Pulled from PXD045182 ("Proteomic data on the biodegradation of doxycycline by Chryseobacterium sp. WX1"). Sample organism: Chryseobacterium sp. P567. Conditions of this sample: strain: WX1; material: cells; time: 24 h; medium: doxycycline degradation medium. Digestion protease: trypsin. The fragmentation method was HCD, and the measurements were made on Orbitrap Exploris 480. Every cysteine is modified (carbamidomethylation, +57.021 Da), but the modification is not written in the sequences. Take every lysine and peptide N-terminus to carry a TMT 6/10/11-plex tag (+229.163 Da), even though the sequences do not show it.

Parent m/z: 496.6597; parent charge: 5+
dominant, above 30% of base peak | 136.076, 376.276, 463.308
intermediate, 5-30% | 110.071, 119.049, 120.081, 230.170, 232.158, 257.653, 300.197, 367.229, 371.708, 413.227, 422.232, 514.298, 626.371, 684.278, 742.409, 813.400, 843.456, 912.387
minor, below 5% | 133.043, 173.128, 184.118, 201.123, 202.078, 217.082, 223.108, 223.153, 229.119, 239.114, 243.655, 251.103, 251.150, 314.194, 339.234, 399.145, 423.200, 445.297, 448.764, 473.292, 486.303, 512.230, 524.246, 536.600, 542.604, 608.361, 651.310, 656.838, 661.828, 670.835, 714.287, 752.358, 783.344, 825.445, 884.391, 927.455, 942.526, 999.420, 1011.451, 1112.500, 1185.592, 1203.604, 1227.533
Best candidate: HFLDTVCTHIGDLDYSK
Confidence: high
Runners-up: -
Modifications: only the fixed ones | Calculated monoisotopic mass: 2478.2619 Da | Error: +0.1 ppm | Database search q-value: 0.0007 | Order not shown by the fragments: C7-T8, I10-D12, L13-D14
Peak annotations:
imm. H: 110.07
imm. F: 120.08
imm. C(cam): 133.04
imm. Y: 136.08
TV-CO internal: 173.13
b1++: 184.12
TV internal: 201.12
DT internal: 217.08
YS-CO internal: 223.11
y2-H2O++: 223.15
LD internal: 229.12
tag ion: 230.17
y2++: 232.16
TH internal: 239.11
YS internal: 251.10
HI internal: 251.15
b2++: 257.65
b3++: 314.19
a1: 339.23
b1: 367.23
b4++: 371.71
y1: 376.28
CTH internal: 399.15
b5-H2O++: 413.23
b5++: 422.23
HIGD internal: 423.20
y2-H2O: 445.30
y2: 463.31
a2: 486.30
CTHI internal: 512.23
b2: 514.30
b12+++: 542.60
y3-H2O: 608.36
y3: 626.37
b9-H2O++: 661.83
b9++: 670.84
b4: 742.41
b12++: 813.40
b5-H2O: 825.45
b5: 843.46
b14++: 927.46
b6: 942.53
b8-H2O: 1185.59
b8: 1203.60